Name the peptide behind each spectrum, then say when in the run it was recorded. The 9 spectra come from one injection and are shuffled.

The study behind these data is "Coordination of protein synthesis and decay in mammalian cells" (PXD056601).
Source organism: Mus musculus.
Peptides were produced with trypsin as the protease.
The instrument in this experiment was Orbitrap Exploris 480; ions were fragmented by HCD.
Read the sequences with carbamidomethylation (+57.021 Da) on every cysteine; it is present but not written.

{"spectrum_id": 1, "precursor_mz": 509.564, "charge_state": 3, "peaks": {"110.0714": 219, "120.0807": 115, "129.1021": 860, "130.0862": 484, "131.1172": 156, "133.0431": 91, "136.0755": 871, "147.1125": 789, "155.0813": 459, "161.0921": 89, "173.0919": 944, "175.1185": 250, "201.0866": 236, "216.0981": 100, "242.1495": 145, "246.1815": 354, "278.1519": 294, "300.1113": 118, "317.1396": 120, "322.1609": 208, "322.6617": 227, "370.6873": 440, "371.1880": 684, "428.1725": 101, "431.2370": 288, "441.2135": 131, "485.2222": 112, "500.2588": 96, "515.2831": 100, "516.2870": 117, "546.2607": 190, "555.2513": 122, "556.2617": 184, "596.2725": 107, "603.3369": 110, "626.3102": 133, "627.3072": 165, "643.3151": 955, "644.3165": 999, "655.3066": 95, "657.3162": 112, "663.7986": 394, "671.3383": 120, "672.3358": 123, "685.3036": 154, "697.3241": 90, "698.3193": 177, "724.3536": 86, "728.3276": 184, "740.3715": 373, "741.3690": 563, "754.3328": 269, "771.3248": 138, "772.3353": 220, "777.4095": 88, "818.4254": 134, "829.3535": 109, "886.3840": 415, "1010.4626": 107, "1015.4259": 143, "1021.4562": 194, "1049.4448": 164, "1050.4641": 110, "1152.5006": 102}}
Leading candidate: AECRPAASENYMK (prob. 99%)
Peak assignments: [(129.1021, "y(1)-H2O"), (130.0862, "y(1)-NH3"), (133.0431, "imm. C(cam)"), (136.0755, "imm. Y"), (147.1125, "y(1)"), (173.0919, "a(2)"), (201.0866, "b(2)"), (278.1519, "y(2)"), (441.2135, "y(3)"), (555.2513, "y(4)"), (657.3162, "a(6)"), (663.7986, "y(11)++"), (685.3036, "b(6)"), (728.3276, "y(12)++"), (771.3248, "y(6)"), (1010.4626, "y(9)")]
Recorded at 47.2 min

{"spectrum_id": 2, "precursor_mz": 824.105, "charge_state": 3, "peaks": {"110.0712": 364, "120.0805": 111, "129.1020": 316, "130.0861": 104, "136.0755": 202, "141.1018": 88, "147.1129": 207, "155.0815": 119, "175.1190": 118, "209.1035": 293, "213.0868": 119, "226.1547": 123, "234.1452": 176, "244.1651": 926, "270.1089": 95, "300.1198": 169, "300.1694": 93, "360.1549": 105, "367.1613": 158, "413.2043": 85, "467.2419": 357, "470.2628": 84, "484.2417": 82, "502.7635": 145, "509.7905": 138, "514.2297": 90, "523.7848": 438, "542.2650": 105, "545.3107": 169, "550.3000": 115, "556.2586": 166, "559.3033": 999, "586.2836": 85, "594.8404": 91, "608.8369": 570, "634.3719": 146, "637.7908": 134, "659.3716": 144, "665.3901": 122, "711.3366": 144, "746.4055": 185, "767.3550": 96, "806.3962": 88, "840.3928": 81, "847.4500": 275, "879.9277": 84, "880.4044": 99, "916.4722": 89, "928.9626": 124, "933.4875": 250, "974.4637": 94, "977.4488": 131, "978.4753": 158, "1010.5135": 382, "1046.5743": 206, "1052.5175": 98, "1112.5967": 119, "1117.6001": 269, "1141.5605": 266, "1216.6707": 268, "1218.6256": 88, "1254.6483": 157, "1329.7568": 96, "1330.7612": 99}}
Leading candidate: AHSKPLPSDIAVIMYTSGSTGIPK (prob. 99%)
Peak assignments: [(110.0712, "imm. H"), (129.1020, "y(1)-H2O"), (130.0861, "y(1)-NH3"), (136.0755, "imm. Y"), (147.1129, "y(1)"), (209.1035, "b(2)"), (226.1547, "y(2)-H2O"), (244.1651, "y(2)"), (300.1198, "internal-PSD"), (413.2043, "internal-LPSD"), (467.2419, "b(9)++"), (484.2417, "internal-PSDIA"), (523.7848, "b(10)++"), (550.3000, "b(11)-H2O++"), (559.3033, "b(11)++"), (608.8369, "b(12)++"), (634.3719, "b(6)"), (659.3716, "y(7)"), (665.3901, "b(13)++"), (746.4055, "y(8)"), (847.4500, "y(9)"), (933.4875, "b(9)"), (1010.5135, "y(10)"), (1046.5743, "b(10)"), (1117.6001, "b(11)"), (1141.5605, "y(11)"), (1216.6707, "b(12)"), (1254.6483, "y(12)"), (1329.7568, "b(13)"), (1330.7612, "b(13) M+1")]
Recorded at 103.0 min

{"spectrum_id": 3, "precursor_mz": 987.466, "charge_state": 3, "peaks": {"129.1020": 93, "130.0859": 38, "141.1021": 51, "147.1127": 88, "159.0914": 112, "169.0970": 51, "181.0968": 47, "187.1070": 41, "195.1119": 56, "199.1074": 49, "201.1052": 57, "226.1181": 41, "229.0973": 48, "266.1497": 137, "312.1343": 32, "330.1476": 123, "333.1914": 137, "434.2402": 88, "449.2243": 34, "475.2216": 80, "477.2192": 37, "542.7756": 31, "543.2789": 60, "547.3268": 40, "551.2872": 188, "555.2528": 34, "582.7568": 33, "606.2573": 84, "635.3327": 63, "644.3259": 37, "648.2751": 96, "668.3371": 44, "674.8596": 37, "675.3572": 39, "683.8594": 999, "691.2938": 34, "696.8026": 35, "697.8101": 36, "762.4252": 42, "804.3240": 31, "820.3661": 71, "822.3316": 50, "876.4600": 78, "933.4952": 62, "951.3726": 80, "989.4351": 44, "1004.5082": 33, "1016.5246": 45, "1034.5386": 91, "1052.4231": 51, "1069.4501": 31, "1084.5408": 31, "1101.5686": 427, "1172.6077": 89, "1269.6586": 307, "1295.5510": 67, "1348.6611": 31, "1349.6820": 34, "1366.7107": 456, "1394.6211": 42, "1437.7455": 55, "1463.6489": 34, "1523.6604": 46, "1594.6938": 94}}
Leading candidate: MPTFESEETKDVEAPPAPQNSQLTWK (prob. 99%)
Peak assignments: [(129.1020, "y(1)-H2O"), (130.0859, "y(1)-NH3"), (141.1021, "internal-AP-CO"), (147.1127, "y(1)"), (159.0914, "imm. W"), (169.0970, "internal-AP"), (181.0968, "internal-PT-H2O"), (195.1119, "internal-PP"), (199.1074, "internal-PT"), (201.1052, "a(2)"), (226.1181, "internal-PQ"), (229.0973, "b(2)"), (266.1497, "internal-APP"), (312.1343, "b(3)-H2O"), (330.1476, "b(3)"), (333.1914, "y(2)"), (434.2402, "y(3)"), (449.2243, "a(4)"), (475.2216, "internal-PTFE"), (477.2192, "b(4)"), (542.7756, "y(9)-NH3++"), (547.3268, "y(4)"), (551.2872, "y(9)++"), (555.2528, "internal-PQNSQ"), (606.2573, "b(5)"), (635.3327, "y(11)++"), (648.2751, "b(11)++"), (668.3371, "internal-PQNSQL"), (674.8596, "y(12)-H2O++"), (675.3572, "y(12)-H2O++ M+1"), (683.8594, "y(12)++"), (691.2938, "internal-PTFESE"), (697.8101, "b(12)++"), (804.3240, "b(7)-H2O"), (822.3316, "b(7)"), (876.4600, "y(7)"), (951.3726, "b(8)"), (1004.5082, "y(8)"), (1052.4231, "b(9)"), (1084.5408, "y(9)-NH3"), (1101.5686, "y(9)"), (1172.6077, "y(10)"), (1269.6586, "y(11)"), (1295.5510, "b(11)"), (1349.6820, "y(12)-NH3"), (1366.7107, "y(12)"), (1394.6211, "b(12)"), (1437.7455, "y(13)"), (1523.6604, "b(13)"), (1594.6938, "b(14)")]
Recorded at 96.1 min

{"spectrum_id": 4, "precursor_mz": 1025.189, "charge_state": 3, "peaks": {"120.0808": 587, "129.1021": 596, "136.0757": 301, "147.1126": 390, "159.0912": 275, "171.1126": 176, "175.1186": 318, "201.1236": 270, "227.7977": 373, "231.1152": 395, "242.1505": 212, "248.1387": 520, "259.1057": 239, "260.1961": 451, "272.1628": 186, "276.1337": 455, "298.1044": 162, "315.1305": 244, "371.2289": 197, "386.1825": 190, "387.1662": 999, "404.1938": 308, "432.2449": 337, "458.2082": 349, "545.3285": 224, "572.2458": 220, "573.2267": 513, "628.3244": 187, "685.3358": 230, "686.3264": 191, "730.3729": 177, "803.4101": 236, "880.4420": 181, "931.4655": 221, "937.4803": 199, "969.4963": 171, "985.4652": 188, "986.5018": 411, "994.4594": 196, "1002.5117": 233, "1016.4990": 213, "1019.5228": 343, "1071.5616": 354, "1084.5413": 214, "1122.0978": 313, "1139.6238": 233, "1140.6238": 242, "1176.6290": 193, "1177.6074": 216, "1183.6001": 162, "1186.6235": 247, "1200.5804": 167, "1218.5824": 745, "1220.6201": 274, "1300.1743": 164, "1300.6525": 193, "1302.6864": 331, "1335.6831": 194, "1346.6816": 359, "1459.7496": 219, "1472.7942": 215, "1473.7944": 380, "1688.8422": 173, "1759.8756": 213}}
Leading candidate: QFQADLQTAVVIANDIKSEAQEEIGDLK (prob. 99%)
Peak assignments: [(120.0808, "imm. F"), (129.1021, "y(1)-H2O"), (147.1126, "y(1)"), (171.1126, "internal-AV"), (242.1505, "internal-LQ"), (248.1387, "a(2)"), (259.1057, "b(2)-NH3"), (260.1961, "y(2)"), (276.1337, "b(2)"), (315.1305, "internal-QAD"), (371.2289, "internal-TAVV"), (386.1825, "b(3)-H2O"), (387.1662, "b(3)-NH3"), (404.1938, "b(3)"), (432.2449, "y(4)"), (458.2082, "b(4)-NH3"), (545.3285, "y(5)"), (572.2458, "b(5)-H2O"), (573.2267, "b(5)-NH3"), (685.3358, "b(6)-H2O"), (686.3264, "b(6)-NH3"), (730.3729, "y(13)++"), (803.4101, "y(7)"), (880.4420, "y(16)++"), (931.4655, "y(8)"), (985.4652, "b(9)-H2O"), (986.5018, "y(18)++"), (1002.5117, "y(9)"), (1019.5228, "prec-NH3+++"), (1071.5616, "y(20)++"), (1084.5413, "b(10)-H2O"), (1122.0978, "y(21)++"), (1177.6074, "y(22)-NH3++"), (1183.6001, "b(11)-H2O"), (1200.5804, "y(11)-H2O"), (1218.5824, "y(11)"), (1300.1743, "y(24)++"), (1335.6831, "y(25)++"), (1346.6816, "y(12)"), (1459.7496, "y(13)"), (1688.8422, "y(15)"), (1759.8756, "y(16)")]
Recorded at 134.0 min

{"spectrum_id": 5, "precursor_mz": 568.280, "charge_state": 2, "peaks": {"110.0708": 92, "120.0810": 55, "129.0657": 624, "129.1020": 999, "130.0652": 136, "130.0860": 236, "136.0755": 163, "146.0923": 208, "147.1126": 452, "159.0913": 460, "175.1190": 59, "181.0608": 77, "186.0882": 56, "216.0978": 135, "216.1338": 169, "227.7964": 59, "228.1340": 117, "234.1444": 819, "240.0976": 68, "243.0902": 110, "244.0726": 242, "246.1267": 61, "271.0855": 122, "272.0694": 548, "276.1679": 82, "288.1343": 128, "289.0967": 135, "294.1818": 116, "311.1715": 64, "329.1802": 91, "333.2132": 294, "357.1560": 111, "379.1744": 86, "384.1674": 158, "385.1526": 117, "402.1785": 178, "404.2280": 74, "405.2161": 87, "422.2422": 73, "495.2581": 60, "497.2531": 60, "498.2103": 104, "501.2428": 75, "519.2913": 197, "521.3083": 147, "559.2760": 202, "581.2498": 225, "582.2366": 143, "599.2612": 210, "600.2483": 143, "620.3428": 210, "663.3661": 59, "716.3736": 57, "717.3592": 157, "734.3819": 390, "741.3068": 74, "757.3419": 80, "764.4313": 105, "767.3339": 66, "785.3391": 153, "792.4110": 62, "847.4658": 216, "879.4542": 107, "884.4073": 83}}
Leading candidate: QCINTWVSK (prob. 99%)
Peak assignments: [(129.1020, "y(1)-H2O"), (130.0860, "y(1)-NH3"), (147.1126, "y(1)"), (159.0913, "imm. W"), (216.0978, "internal-NT"), (216.1338, "y(2)-H2O"), (228.1340, "internal-IN"), (234.1444, "y(2)"), (271.0855, "b(2)-H2O"), (272.0694, "b(2)-NH3"), (288.1343, "internal-TW"), (289.0967, "b(2)"), (311.1715, "internal-INT-H2O"), (329.1802, "internal-INT"), (333.2132, "y(3)"), (384.1674, "b(3)-H2O"), (385.1526, "b(3)-NH3"), (402.1785, "b(3)"), (498.2103, "b(4)-H2O"), (501.2428, "internal-NTWV"), (519.2913, "y(4)"), (559.2760, "prec-H2O++"), (599.2612, "b(5)-H2O"), (600.2483, "b(5)-NH3"), (620.3428, "y(5)"), (716.3736, "y(6)-H2O"), (717.3592, "y(6)-NH3"), (734.3819, "y(6)"), (785.3391, "b(6)-H2O"), (847.4658, "y(7)"), (884.4073, "b(7)-H2O")]
Recorded at 67.3 min

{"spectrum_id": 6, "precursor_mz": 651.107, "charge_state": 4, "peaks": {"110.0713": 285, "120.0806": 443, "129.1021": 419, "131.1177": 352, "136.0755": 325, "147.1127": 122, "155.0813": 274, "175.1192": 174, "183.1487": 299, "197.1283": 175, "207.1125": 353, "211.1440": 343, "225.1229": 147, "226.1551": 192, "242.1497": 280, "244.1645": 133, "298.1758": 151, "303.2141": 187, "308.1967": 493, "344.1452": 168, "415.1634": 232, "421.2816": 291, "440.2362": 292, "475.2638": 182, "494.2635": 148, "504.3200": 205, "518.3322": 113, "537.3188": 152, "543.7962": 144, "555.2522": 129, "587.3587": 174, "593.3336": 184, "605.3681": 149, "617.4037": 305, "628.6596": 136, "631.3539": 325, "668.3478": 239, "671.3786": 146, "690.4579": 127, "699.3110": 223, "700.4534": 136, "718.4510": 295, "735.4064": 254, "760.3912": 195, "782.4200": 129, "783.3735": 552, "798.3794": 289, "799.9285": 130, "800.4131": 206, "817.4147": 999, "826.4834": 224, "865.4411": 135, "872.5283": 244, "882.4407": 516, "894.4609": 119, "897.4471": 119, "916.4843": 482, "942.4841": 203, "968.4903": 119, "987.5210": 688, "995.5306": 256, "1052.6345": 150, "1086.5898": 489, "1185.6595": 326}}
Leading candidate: LPPLPVTPGMEGAGVVVAVGEGVGDRK (prob. 99%)
Peak assignments: [(129.1021, "y(1)-H2O"), (147.1127, "y(1)"), (155.0813, "internal-PG"), (183.1487, "a(2)"), (197.1283, "internal-PV"), (211.1440, "b(2)"), (298.1758, "internal-PVT"), (303.2141, "y(2)"), (308.1967, "b(3)"), (415.1634, "internal-PGME"), (421.2816, "b(4)"), (475.2638, "y(4)"), (494.2635, "y(10)++"), (504.3200, "internal-PPLPV"), (518.3322, "b(5)"), (543.7962, "y(11)++"), (593.3336, "y(12)++"), (605.3681, "internal-PPLPVT"), (617.4037, "b(6)"), (628.6596, "y(20)+++"), (631.3539, "y(6)"), (671.3786, "y(14)++"), (690.4579, "a(7)"), (718.4510, "b(7)"), (735.4064, "y(16)++"), (760.3912, "y(7)"), (799.9285, "y(17)++"), (817.4147, "y(8)"), (865.4411, "y(18)++"), (872.5283, "b(9)"), (916.4843, "y(9)"), (942.4841, "y(20)++"), (987.5210, "y(10)"), (1086.5898, "y(11)"), (1185.6595, "y(12)")]
Recorded at 120.0 min

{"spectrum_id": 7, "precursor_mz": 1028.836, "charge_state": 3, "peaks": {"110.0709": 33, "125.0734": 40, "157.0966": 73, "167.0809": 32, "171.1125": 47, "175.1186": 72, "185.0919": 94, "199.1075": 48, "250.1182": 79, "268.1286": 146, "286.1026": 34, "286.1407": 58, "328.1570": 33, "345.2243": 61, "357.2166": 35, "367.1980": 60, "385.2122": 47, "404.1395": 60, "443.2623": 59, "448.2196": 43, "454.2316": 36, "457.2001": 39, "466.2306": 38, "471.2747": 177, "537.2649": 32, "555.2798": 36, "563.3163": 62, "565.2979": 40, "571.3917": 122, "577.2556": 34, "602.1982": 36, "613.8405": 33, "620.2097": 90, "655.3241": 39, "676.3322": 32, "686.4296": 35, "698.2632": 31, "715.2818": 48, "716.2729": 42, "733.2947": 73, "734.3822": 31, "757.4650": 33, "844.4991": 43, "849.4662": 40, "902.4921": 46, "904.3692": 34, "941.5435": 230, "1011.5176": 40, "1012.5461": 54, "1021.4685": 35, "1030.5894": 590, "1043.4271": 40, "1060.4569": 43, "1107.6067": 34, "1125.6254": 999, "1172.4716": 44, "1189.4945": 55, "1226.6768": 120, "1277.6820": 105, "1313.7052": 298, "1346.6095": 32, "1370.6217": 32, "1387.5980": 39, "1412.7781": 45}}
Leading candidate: DTSSNDINGGVEPTPSTVSTPSPSADLLGLR (prob. 99%)
Peak assignments: [(157.0966, "internal-GV"), (167.0809, "internal-PS-H2O"), (171.1125, "internal-LG"), (175.1186, "y(1)"), (185.0919, "internal-PS"), (199.1075, "internal-PT"), (268.1286, "internal-GVE-H2O"), (286.1026, "b(3)-H2O"), (286.1407, "internal-GVE"), (345.2243, "y(3)"), (404.1395, "internal-SSND"), (471.2747, "y(9)++"), (563.3163, "y(11)++"), (571.3917, "y(5)"), (602.1982, "b(6)-H2O"), (613.8405, "y(12)++"), (620.2097, "b(6)"), (686.4296, "y(6)"), (715.2818, "b(7)-H2O"), (716.2729, "b(7)-NH3"), (733.2947, "b(7)"), (757.4650, "y(7)"), (844.4991, "y(8)"), (849.4662, "y(17)++"), (904.3692, "b(9)"), (941.5435, "y(9)"), (1043.4271, "b(11)-NH3"), (1060.4569, "b(11)"), (1107.6067, "y(11)-H2O"), (1125.6254, "y(11)"), (1172.4716, "b(12)-NH3"), (1189.4945, "b(12)"), (1226.6768, "y(12)"), (1313.7052, "y(13)"), (1387.5980, "b(14)"), (1412.7781, "y(14)")]
Recorded at 115.8 min

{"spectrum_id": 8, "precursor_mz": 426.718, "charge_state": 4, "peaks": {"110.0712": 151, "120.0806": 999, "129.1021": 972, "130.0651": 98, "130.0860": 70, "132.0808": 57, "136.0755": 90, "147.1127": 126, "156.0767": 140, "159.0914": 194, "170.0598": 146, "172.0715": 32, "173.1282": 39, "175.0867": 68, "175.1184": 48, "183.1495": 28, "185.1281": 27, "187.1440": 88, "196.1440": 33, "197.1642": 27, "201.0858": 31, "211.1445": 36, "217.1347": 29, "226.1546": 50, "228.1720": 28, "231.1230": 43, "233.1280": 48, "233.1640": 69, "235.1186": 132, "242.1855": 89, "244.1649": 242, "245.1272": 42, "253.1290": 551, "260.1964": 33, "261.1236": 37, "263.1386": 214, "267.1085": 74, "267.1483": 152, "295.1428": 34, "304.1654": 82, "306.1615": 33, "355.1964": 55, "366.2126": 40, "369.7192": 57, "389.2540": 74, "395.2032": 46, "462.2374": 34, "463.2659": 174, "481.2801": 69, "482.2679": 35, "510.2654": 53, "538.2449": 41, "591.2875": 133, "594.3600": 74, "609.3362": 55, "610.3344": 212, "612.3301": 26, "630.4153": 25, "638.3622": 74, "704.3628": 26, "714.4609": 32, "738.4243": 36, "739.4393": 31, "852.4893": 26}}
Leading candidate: FFWGNAETLKHEPK (prob. 99%)
Peak assignments: [(110.0712, "imm. H"), (120.0806, "imm. F"), (129.1021, "y(1)-H2O"), (130.0860, "y(1)-NH3"), (147.1127, "y(1)"), (159.0914, "imm. W"), (226.1546, "y(2)-H2O"), (244.1649, "y(2)"), (267.1483, "a(2)"), (295.1428, "b(2)"), (355.1964, "y(3)-H2O"), (395.2032, "internal-KHE"), (482.2679, "y(8)-H2O++"), (510.2654, "y(4)"), (538.2449, "b(4)"), (638.3622, "y(5)"), (852.4893, "y(7)")]
Recorded at 78.0 min

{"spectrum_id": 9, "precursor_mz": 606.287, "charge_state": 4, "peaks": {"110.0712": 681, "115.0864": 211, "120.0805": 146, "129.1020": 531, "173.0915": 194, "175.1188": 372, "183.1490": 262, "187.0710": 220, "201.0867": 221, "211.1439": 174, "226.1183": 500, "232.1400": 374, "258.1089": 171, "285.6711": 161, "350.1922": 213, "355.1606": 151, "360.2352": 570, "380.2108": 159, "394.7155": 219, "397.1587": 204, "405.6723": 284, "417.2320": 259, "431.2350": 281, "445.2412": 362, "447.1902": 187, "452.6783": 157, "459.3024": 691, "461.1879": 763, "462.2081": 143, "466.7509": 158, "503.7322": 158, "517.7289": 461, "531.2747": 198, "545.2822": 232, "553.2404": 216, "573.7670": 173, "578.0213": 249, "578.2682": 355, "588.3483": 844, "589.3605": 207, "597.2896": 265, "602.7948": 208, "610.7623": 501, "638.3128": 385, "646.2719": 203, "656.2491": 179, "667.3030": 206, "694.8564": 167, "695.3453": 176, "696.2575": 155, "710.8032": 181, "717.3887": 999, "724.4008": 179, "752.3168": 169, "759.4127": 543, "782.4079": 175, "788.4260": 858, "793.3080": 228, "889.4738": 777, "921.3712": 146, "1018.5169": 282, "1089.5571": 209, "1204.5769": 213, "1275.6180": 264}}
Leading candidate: LPQEEGDHQIADAETAEEVKGR (prob. 90%)
Peak assignments: [(110.0712, "imm. H"), (173.0915, "internal-TA"), (175.1188, "y(1)"), (183.1490, "a(2)"), (187.0710, "internal-EG"), (201.0867, "internal-AE"), (211.1439, "b(2)"), (226.1183, "internal-PQ"), (232.1400, "y(2)"), (258.1089, "internal-QE"), (285.6711, "y(5)-H2O++"), (350.1922, "y(6)-H2O++"), (355.1606, "internal-PQE"), (360.2352, "y(3)"), (394.7155, "y(7)++"), (445.2412, "y(8)++"), (459.3024, "y(4)"), (517.7289, "b(9)++"), (545.2822, "y(10)++"), (578.0213, "y(21)++++"), (578.2682, "y(21)++++ M+1"), (588.3483, "y(5)"), (597.2896, "b(5)"), (602.7948, "y(11)++"), (638.3128, "y(12)++"), (656.2491, "internal-PQEEGD"), (667.3030, "b(12)++"), (694.8564, "y(13)++"), (717.3887, "y(6)"), (752.3168, "b(7)-NH3"), (788.4260, "y(7)"), (889.4738, "y(8)"), (1018.5169, "y(9)"), (1089.5571, "y(10)"), (1204.5769, "y(11)"), (1275.6180, "y(12)")]
Recorded at 63.7 min